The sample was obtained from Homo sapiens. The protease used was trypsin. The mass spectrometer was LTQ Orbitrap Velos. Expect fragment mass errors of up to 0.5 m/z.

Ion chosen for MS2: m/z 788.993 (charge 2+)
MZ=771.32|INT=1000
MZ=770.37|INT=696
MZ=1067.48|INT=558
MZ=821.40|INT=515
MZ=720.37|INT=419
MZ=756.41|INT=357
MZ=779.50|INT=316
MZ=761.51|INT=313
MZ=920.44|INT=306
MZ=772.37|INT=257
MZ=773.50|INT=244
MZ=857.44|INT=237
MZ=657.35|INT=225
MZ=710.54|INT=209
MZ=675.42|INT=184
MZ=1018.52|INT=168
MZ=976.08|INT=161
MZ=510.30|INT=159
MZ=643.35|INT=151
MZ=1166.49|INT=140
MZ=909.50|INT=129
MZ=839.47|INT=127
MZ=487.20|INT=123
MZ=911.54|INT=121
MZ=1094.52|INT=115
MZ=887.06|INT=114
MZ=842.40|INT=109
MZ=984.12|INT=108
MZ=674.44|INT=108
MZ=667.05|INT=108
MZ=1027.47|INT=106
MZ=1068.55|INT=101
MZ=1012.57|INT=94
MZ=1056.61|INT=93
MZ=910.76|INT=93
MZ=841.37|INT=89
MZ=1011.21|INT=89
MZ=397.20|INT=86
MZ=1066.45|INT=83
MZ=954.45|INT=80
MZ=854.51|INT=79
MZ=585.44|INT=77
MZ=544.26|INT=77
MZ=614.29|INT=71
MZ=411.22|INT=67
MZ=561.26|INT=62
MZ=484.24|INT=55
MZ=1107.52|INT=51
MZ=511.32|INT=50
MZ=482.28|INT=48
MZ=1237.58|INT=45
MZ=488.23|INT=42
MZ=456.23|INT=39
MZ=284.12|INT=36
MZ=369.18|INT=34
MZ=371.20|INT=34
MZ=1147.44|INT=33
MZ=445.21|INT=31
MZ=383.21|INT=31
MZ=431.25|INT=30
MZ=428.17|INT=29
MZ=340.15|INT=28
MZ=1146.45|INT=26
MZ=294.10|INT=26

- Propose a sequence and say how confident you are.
  LLLAVFVTPLTDLR[Label:13C(6)] (near certain)

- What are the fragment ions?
  1067.48 y9; 821.40 y7; 720.37 y6; 756.41 b7; 779.50 parent-H2O^2; 920.44 y8; 857.44 b8; 657.35 b6; 510.30 b5 or y4; 1166.49 y10; 839.47 b8-H2O; 1068.55 y9 13C; 954.45 b9; 411.22 b4; 482.28 a5; 1237.58 y11; 383.21 a4; 340.15 b3; 294.10 y2